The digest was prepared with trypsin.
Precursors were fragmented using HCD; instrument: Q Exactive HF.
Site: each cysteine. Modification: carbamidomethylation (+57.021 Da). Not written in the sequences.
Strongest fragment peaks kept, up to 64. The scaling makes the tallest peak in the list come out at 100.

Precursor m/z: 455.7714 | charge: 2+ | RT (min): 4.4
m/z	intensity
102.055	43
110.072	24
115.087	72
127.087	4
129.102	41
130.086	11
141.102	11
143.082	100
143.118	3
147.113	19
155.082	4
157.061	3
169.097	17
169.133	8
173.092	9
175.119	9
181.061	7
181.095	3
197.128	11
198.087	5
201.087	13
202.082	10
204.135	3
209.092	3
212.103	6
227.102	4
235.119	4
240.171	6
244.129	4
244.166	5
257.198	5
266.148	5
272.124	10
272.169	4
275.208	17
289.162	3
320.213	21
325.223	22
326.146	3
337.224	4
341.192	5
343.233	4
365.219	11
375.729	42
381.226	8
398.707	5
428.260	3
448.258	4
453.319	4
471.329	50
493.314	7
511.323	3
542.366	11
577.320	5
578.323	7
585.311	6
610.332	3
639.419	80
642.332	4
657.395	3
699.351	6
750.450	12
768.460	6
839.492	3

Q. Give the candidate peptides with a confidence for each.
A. AAEPAPVKK
Match confidence: 0.99
Alternative assignments: none close

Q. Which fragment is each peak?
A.
147.11: y1 +K
275.21: y2 +K
471.33: y4 +PV
542.37: y5 +A
639.42: y6 +P
320.21: y6++
768.46: y7 +E
839.49: y8 +A
143.08: b2 +AA
272.12: b3 +E
129.10: y1-H2O
130.09: y1-NH3
257.20: y2-H2O
453.32: y4-H2O
750.45: y7-H2O
375.73: y7-H2O++
115.09: a2
244.13: a3
141.10: int. PA-CO
169.10: int. PA
169.13: int. PV-CO
173.09: int. AE-CO
197.13: int. PV
201.09: int. AE
209.09: int. EP-H2O
227.10: int. EP
266.15: int. PAP
325.22: int. PVK
365.22: int. PAPV
493.31: int. PAPVK
102.06: imm(E)

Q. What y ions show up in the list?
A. y1, y2, y4, y5, y6, y7 and y8.